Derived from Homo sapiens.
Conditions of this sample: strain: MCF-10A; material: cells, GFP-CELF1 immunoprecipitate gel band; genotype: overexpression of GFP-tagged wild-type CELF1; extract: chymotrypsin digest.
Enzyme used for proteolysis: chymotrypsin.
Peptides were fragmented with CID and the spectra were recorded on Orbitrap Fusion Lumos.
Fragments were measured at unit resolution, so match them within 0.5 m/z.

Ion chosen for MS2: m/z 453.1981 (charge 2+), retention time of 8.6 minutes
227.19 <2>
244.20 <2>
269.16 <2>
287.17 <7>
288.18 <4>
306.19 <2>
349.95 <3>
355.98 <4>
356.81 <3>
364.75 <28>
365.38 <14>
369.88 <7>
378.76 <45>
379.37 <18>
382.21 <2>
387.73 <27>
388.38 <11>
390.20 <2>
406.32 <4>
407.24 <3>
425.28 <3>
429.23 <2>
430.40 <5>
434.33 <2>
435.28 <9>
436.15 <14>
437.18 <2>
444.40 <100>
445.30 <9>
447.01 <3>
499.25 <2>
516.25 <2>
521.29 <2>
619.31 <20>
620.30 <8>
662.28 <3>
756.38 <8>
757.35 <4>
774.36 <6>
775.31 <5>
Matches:
#1 SRYPDHM 0.98
Theoretical neutral mass: 904.3861 Da | Precursor mass error: -5.0 ppm | Backbone bonds with an ion: 4 of 6 | Protein: Green fluorescent protein (GFP, P42212) | Organism: Aequorea victoria | Termini: one end was not made by the enzyme
Assigned peaks: 287.17 y(2) | 499.25 y(4) | 662.28 y(5) | 244.20 b(2) | 619.31 b(5) | 756.38 b(6) | 378.76 b(6) 2+ | 269.16 y(2)-H2O | 227.19 b(2)-NH3 | 390.20 b(3)-NH3 | 379.37 a(3) | 444.40 p-H2O 2+ | 620.30 b(5) 13C | 757.35 b(6) 13C